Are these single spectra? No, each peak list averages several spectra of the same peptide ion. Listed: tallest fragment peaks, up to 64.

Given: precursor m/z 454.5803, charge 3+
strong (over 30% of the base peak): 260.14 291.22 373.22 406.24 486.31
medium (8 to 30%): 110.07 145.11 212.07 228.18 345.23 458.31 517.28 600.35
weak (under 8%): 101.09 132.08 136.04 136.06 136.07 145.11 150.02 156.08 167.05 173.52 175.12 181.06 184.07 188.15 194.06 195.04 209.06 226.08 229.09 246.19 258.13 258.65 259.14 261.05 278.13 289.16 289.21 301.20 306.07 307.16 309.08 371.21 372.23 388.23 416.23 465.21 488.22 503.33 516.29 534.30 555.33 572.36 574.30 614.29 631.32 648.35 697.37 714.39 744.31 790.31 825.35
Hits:
* (+144.10)-DLLNNNQDK(+144.10) (high)
Modified residues: an iTRAQ 4-plex tag on the N-terminus and an iTRAQ 4-plex tag on K9
Chemical formula: C51[13C]6H96N16[15N]2O20
Matched intensity: 73%
Bond coverage: 8 of 8
From protein: Protein SEY1 homolog (SEY1, Q8ILT5)
Residues: 443-451
Peak labels: [(291.22, "y1"), (373.22, "b2"), (260.14, "b1"), (486.31, "b3"), (406.24, "y2"), (600.35, "b4"), (517.28, "y3-NH3"), (345.23, "a2"), (458.31, "a3"), (145.11, "intact tag"), (714.39, "b5"), (534.30, "y3"), (258.65, "y3-H2O^2"), (516.29, "y3-H2O"), (697.37, "b5-NH3"), (229.09, "int. NN"), (259.14, "y3-NH3^2"), (388.23, "y2-H2O"), (631.32, "y4-NH3"), (572.36, "a4"), (648.35, "y4")]

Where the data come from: Taxonomy: Plasmodium falciparum. Ion dissociation was performed by HCD.